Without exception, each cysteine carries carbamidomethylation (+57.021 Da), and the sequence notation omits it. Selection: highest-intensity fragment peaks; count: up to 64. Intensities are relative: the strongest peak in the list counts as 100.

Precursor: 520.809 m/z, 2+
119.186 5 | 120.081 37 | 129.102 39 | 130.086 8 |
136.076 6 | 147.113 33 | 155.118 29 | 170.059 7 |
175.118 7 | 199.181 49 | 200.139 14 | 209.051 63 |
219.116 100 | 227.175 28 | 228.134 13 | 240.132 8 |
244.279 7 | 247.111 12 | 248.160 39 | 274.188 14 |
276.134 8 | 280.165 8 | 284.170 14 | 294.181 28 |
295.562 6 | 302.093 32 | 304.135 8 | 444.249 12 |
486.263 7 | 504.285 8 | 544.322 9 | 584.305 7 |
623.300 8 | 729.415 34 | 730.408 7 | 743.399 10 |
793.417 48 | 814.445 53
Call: LLAGSIPDVR, probability 0.98
Modifications: none; Elemental formula: C46H81N13O14; Calculated mass: 1039.6026 Da; Share of listed intensity explained: 20%; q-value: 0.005; Protein: Multidrug transporter (BSQ49_04080, A0A3Q8CBT4); Species: Liquorilactobacillus hordei; Order not shown by the fragments: G4-I6, P7-D8
Identified fragments: 175.118 (y1) | 274.188 (y2) | 486.263 (y4) | 743.399 (y7) | 814.445 (y8) | 227.175 (b2) | 199.181 (a2)

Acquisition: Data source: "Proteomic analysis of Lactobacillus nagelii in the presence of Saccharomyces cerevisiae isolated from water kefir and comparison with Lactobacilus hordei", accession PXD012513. Protein digestion was performed with trypsin. Measured on Q Exactive HF (HCD).